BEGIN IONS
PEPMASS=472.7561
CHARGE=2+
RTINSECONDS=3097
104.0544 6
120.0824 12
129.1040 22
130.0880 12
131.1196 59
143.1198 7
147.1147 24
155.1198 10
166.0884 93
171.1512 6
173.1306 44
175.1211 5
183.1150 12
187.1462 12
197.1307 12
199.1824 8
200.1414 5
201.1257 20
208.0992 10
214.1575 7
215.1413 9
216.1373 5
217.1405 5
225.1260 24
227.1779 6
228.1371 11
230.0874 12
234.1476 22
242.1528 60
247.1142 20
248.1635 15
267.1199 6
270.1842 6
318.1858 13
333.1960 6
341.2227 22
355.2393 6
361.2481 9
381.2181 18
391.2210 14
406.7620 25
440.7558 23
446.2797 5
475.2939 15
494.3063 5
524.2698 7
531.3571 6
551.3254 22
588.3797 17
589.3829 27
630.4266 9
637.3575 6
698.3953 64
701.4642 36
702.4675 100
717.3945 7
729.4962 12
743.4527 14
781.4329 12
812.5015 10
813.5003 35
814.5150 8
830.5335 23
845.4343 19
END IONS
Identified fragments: imm. M 104.0544, imm. F 120.0824, y1-H2O 129.1040, y1-NH3 130.0880, y1 147.1147, b2-CH4SO 183.1150, y2-H2O 216.1373, y2 234.1476, b2 247.1142, y3 381.2181, p-CH4SO²⁺ 440.7558, y4 494.3063, y5 551.3254, y6 698.3953, y7-CH4SO 781.4329, y7 845.4343
ID: VM[Oxidation]FGLFSK
Confidence in the match: confident
PTMs: oxidation on M2; Error: +14.7 ppm; Cleavages seen: 7 of 7; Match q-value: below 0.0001; Order taken from the database: none

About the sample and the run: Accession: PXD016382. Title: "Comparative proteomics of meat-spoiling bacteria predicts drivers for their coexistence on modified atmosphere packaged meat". Experimental condition: material: bacterial cells; medium: meat simulation medium; time: exponential growth phase. The protease here was trypsin. Data were collected with HCD fragmentation on Q Exactive HF-X.